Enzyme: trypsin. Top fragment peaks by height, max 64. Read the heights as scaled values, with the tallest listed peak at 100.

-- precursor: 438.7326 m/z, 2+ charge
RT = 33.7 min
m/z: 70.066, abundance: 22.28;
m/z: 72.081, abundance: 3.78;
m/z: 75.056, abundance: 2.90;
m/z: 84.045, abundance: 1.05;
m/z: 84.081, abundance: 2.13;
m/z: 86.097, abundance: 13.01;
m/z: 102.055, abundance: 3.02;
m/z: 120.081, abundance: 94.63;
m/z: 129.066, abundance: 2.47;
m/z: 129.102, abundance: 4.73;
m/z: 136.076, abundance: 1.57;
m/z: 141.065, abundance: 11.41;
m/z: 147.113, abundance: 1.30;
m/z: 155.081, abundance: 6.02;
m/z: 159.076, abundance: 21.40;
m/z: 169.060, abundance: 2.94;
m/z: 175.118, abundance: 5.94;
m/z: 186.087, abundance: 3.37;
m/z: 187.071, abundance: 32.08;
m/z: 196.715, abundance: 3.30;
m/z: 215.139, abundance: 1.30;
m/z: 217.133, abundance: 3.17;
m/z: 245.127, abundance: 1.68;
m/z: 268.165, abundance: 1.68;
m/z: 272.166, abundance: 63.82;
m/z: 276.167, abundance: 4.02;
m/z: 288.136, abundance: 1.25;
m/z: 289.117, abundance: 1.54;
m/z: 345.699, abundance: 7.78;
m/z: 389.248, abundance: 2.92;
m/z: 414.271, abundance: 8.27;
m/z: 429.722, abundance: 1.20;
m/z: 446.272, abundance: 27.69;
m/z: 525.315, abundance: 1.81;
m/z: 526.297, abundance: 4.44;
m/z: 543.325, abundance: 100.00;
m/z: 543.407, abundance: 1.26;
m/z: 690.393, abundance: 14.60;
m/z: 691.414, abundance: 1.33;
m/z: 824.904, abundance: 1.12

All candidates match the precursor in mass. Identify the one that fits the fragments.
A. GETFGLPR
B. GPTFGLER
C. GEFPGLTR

It's C: GEFPGLTR.

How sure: 99%
Labelled peaks: 70.066: imm P | 84.045: imm E-H2O | 86.097: imm L/I | 102.055: imm E | 120.081: imm F | 155.081: internal PG | 159.076: a2 | 169.060: b2-H2O | 175.118: y1 | 187.071: b2 | 215.139: internal LT | 217.133: internal FP-CO | 245.127: internal FP | 268.165: internal PGL | 272.166: y5²⁺ | 276.167: y2 | 345.699: y6²⁺ | 389.248: y3 | 429.722: prec-H2O²⁺ | 446.272: y4 | 525.315: y5-H2O | 526.297: y5-NH3 | 543.325: y5 | 690.393: y6